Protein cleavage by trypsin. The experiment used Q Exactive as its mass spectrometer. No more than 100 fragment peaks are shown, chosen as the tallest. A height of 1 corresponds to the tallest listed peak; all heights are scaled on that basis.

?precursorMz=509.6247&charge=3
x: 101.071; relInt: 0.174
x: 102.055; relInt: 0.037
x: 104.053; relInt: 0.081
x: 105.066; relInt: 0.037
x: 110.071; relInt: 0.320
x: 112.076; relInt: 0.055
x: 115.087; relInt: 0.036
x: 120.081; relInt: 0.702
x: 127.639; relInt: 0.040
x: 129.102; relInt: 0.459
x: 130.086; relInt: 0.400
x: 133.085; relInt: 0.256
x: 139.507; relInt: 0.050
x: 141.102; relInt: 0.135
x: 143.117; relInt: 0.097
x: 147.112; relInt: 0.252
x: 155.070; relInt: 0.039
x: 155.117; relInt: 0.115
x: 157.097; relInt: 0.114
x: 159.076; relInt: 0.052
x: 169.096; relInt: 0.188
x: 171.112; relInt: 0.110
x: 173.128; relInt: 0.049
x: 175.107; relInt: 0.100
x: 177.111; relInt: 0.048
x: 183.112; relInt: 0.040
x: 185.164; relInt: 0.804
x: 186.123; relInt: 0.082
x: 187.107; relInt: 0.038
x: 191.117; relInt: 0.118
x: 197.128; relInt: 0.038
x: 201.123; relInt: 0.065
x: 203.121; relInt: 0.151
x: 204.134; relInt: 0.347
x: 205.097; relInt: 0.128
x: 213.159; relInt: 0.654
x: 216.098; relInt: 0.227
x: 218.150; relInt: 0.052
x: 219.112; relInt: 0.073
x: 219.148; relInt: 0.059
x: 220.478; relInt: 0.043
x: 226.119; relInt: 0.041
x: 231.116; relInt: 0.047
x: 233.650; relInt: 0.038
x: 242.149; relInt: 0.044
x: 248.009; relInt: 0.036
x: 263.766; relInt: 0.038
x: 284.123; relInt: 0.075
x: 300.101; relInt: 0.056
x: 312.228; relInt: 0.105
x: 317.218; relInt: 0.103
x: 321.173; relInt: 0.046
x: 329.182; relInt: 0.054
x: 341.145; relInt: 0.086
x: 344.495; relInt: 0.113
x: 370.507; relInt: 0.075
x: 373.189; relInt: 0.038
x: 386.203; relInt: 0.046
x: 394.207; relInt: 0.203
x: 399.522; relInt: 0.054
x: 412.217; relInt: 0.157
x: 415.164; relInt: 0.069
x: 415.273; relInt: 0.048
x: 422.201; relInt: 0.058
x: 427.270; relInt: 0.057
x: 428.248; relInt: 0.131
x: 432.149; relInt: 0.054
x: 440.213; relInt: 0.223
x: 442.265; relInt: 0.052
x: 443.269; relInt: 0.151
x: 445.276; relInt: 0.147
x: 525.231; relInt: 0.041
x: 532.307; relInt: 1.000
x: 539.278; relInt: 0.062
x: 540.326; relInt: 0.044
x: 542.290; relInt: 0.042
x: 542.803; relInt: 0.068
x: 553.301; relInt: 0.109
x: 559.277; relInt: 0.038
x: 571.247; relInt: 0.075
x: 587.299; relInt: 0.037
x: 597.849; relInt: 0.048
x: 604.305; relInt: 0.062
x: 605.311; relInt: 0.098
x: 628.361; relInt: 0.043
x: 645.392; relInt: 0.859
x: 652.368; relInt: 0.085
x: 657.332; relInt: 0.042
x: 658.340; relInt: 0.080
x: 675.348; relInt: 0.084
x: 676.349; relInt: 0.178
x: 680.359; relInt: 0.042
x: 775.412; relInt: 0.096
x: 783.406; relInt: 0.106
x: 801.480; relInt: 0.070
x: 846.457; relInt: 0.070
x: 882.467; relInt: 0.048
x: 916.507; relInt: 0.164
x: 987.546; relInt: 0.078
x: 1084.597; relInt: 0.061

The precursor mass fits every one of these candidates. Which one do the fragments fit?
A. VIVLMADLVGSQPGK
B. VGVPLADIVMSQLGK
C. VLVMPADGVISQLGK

VLVMPADGVISQLGK, listed as C.

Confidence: 99%
What each peak is: 147.112 -> y1, 204.134 -> y2, 317.218 -> y3, 445.276 -> y4, 532.307 -> y5, 645.392 -> y6, 801.480 -> y8, 916.507 -> y9, 987.546 -> y10, 1084.597 -> y11, 542.803 -> y11²⁺, 213.159 -> b2, 312.228 -> b3, 443.269 -> b4, 540.326 -> b5, 783.406 -> b8, 882.467 -> b9, 129.102 -> y1-H2O, 130.086 -> y1-NH3, 186.123 -> y2-H2O, 187.107 -> y2-NH3, 428.248 -> y4-NH3, 628.361 -> y6-NH3, 185.164 -> a2, 415.273 -> a4, 141.102 -> internal PA-CO, 143.117 -> internal LG-CO, 157.097 -> internal GV, 169.096 -> internal PA, 171.112 -> internal LG, 173.128 -> internal IS-CO, 183.112 -> internal IS-H2O, 201.123 -> internal IS, 203.121 -> internal VM-CO, 216.098 -> internal SQ, 231.116 -> internal VM, 242.149 -> internal QL, 284.123 -> internal PAD, 329.182 -> internal ISQ, 341.145 -> internal PADG, 386.203 -> internal SQLG, 415.164 -> internal MPAD, 440.213 -> internal PADGV, 442.265 -> internal ISQL, 553.301 -> internal PADGVI, 101.071 -> Imm-Q, 104.053 -> Imm-M